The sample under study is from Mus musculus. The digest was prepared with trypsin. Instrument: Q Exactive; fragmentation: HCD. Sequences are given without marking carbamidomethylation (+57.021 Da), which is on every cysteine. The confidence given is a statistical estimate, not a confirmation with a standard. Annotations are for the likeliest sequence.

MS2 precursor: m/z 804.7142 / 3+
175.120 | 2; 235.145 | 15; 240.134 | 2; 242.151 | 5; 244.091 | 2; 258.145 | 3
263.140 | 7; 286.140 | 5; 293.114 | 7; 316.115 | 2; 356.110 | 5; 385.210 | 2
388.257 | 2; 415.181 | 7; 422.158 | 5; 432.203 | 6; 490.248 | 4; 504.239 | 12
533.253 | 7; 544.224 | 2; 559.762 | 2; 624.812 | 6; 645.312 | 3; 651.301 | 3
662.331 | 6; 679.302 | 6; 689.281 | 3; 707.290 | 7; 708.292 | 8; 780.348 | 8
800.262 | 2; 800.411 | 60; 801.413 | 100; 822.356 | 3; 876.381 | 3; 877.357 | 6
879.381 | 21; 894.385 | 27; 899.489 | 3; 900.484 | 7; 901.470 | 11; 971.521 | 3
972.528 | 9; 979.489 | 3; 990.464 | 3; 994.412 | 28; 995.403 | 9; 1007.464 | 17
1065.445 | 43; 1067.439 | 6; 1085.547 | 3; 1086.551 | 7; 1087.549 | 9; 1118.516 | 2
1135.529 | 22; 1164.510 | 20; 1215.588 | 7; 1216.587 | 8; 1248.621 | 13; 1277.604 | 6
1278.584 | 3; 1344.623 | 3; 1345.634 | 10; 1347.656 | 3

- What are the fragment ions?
    388.257 y3 +LQK
  662.331 y5 +CN
  822.356 y6 +C
  879.381 y7 +G
  994.412 y8 +D
  1065.445 y9 +A
  1164.510 y10 +V
  1277.604 y11 +L
  258.145 b2 +KE
  651.301 b5 +YTE
  780.348 b6 +E
  894.385 b7 +N
  1007.464 b8 +I
  504.239 b8²⁺
  1135.529 b9 +Q
  1248.621 b10 +L
  624.812 b10²⁺
  645.312 y5-NH3
  240.134 b2-H2O
  876.381 b7-H2O
  877.357 b7-NH3
  1118.516 b9-NH3
  559.762 b9-NH3²⁺
  242.151 int IQ
  244.091 int EN
  286.140 int VAD
  293.114 int EY

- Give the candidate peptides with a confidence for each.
  KEYTEENIQLVADGCCNLQK (prob. 0.99)
Likely interfering peptide: VYEEDAVPGLTPCR [z=2] - y1 175.120, b2 263.140, y3 432.203, y4 533.253, b6 707.290, y7 800.411, y10 1085.547